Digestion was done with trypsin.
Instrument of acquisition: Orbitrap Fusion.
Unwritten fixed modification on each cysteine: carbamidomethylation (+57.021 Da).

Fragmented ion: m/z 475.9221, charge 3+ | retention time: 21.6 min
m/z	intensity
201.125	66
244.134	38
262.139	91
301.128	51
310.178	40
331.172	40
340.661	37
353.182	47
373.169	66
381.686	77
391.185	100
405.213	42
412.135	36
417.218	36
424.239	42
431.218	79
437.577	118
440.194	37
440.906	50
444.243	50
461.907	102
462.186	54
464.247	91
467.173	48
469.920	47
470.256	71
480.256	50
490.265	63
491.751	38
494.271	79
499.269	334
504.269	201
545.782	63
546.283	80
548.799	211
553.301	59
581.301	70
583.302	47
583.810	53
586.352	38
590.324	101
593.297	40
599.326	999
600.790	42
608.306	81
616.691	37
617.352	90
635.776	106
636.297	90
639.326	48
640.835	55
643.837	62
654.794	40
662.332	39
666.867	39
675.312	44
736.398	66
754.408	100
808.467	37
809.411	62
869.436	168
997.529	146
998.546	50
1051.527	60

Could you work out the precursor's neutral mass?
By the relation M = (m/z − 1.00728) × 3, M is 1424.744 Da.

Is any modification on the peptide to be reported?
Nope.

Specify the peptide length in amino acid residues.
The peptide is 12 residues long.

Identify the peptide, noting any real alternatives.
DITVKDHILEDK
ID confidence: confident

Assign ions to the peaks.
201.125,a(2)
262.139,y(2)
373.169,y(3)-H2O
391.185,y(3)
405.213,b(7)++
444.243,internal TVKD
469.920,precursor-H2O+++
470.256,precursor-H2O+++ iso1
480.256,internal VKDH
490.265,y(8)-H2O++
494.271,internal KDHI
499.269,y(8)++
504.269,y(4)
548.799,y(9)++
590.324,y(10)-H2O++
599.326,y(10)++
617.352,y(5)
736.398,y(6)-H2O
754.408,y(6)
809.411,b(7)
869.436,y(7)
997.529,y(8)

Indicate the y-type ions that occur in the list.
y2, y3, y4, y5, y6, y7, y8, y9 and y10.

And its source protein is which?
Argininosuccinate lyase (argH, A0AAC9D488, Flavobacterium anhuiense), residues 348 to 359.